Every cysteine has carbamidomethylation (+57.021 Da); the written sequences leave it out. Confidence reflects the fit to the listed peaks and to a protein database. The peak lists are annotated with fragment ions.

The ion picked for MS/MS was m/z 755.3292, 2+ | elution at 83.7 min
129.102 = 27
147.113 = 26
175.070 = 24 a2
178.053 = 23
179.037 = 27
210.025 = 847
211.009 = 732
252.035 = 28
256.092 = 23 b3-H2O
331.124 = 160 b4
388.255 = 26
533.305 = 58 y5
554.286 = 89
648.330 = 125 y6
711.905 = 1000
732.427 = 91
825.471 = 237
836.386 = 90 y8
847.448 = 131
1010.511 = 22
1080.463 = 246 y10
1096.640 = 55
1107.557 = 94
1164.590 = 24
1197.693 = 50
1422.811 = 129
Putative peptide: DSAGVDEGMN[+0.9840]GLSTR
Probability: 0.90
Other contenders: none
PTMs: deamidation on N10
Theoretical neutral mass: 1508.6413 Da
Backbone bonds with an ion: 5 of 14
Taxon: Pseudomonas putida

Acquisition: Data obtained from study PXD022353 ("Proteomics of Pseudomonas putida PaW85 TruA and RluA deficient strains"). Sample species: Pseudomonas putida KT2440. Recorded for this sample: strain: PaW85 (KT2440 isogenic); material: whole cells; genotype: truA deletion; medium: M9 glucose + casamino acids; time: mid-log phase. Cleavage enzyme: trypsin. Mass spectrometer used: LTQ Orbitrap XL.